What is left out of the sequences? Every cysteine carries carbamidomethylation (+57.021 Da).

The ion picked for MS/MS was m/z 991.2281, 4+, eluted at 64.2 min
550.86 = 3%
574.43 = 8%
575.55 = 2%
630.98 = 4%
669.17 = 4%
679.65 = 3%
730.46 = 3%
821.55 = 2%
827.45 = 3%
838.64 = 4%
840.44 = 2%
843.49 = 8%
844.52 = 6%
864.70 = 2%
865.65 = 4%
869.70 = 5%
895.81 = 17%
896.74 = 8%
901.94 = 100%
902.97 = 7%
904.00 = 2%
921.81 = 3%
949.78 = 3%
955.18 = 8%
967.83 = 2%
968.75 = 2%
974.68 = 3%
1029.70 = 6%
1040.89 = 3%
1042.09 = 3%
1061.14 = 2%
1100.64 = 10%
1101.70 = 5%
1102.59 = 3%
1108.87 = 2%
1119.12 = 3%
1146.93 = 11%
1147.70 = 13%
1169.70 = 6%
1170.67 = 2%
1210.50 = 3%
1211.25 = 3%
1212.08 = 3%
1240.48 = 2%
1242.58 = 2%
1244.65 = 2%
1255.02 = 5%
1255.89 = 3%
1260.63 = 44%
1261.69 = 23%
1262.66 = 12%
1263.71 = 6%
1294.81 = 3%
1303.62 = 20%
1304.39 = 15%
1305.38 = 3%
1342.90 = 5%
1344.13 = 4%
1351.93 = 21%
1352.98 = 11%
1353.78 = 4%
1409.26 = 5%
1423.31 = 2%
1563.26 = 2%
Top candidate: LGYTTGHIWACPPSEGDDYIFHCHPPDQKIPKPK
Confidence in the match: near certain
Other candidates: none close
PTMs: only the fixed ones | Precursor error: +2.9 ppm | Matched intensity: 42% | Backbone bonds with an ion: 10 of 33 | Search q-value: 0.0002 | Protein's organism: Homo sapiens | Residues the ladder does not order: L1-H7, P13-S14, G16-H24, P25-D27, Q28-K34
Annotation:
1260.63	b11
1261.69	b11 13C
1351.93	y23++
1303.62	y22++
895.81	y23-H2O+++ or y23-NH3+++
1147.70	y10
1146.93	y19++
1100.64	b10
574.43	y10++
843.49	b8
1029.70	b9
1101.70	b10 13C
838.64	y7
730.46	b7
1211.25	y20++
550.86	b10++
1242.58	b11-H2O
821.55	y7-NH3

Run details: Protease: trypsin. Acquired on LTQ Orbitrap Elite with CID. Fragment tolerance: 0.5 m/z.